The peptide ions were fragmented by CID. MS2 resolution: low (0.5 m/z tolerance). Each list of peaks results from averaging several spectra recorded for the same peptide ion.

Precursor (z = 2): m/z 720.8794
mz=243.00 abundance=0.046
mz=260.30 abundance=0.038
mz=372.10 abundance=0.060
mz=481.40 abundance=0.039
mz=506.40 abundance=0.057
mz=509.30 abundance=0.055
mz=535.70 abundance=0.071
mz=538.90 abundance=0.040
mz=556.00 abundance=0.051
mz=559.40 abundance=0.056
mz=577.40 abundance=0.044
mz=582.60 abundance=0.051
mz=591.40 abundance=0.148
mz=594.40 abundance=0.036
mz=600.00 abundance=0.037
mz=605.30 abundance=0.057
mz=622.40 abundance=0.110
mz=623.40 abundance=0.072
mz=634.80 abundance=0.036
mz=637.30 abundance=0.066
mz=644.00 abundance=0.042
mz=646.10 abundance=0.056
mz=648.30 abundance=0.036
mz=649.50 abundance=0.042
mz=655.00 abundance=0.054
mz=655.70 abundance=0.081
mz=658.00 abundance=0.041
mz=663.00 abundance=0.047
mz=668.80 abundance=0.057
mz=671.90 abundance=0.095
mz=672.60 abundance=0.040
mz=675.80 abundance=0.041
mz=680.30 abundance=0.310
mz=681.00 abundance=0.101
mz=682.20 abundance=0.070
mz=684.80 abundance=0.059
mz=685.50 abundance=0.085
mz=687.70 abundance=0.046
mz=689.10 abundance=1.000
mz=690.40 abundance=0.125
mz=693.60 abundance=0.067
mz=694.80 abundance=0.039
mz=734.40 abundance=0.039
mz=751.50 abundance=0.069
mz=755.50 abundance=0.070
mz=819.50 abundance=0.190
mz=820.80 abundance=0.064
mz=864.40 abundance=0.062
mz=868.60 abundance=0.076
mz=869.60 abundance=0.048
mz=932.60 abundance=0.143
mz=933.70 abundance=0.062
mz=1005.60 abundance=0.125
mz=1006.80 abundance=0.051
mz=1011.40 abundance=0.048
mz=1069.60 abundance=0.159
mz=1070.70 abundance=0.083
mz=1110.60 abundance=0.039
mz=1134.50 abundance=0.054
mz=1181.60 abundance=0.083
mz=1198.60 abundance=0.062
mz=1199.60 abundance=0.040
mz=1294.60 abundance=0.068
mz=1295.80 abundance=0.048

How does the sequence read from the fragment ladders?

Neutral precursor mass: 1439.744 Da, from m/z 720.8794 at charge 2+.

The y ions, taken from the C-terminus, build up from water plus a proton (19.018):
y2 260.30: +241.28 = possibly K/Q + L/I (order not shown)
y? 577.40: +317.10 = possibly M + W (order not shown)
y? 690.40: +113.00 = L/I
y? 819.50: +129.10 = E
y? 932.60: +113.10 = L/I
y? 1069.60: +137.00 = H
y? 1198.60: +129.00 = E
What remains between the final y ion and the whole peptide (MH+)? 242.15 = possibly E + L/I, or K/Q + N (order not shown)

b-ion ladder, read starting at the N-terminus, from a single proton (1.007):
b2 243.00: +241.99 = possibly E + L/I, or K/Q + N (order not shown)
b3 372.10: +129.10 = E
b4 509.30: +137.20 = H
b5 622.40: +113.10 = L/I
b6 751.50: +129.10 = E
b7 864.40: +112.90 = L/I
b8 1011.40: +147.00 = maybe F, or M(+15.99)
b9 1110.60: +99.20 = V
b10 1181.60: +71.00 = A
b11 1294.60: +113.00 = L/I
Final b -> MH+ less water: 128.14 = K/Q

So far the sequence reads (241.99 Da)EHLEL(147.00 Da)VAL(K/Q), with masses in place of the unread parts. Mass does not tell L from I, so L stands for either.

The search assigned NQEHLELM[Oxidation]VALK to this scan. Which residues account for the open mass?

241.99 = NQ (calculated 242.102)
147.00 = M[Oxidation] (calculated 147.035)
The peptide's calculated mass is 1439.744 Da.

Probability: 99%
Ion assignments:
- b2, 243.00
- y2, 260.30
- b3, 372.10
- b4, 509.30
- y5-H2O, 559.40
- y5, 577.40
- a5, 594.40
- y10++, 600.00
- b5-NH3, 605.30
- b5, 622.40
- y6, 690.40
- b6-NH3, 734.40
- b6, 751.50
- y7, 819.50
- b7, 864.40
- y8, 932.60
- y8 M+1, 933.70
- b8, 1011.40
- y9, 1069.60
- y9 M+1, 1070.70
- b9, 1110.60
- b10, 1181.60
- y10, 1198.60
- y10 M+1, 1199.60
- b11, 1294.60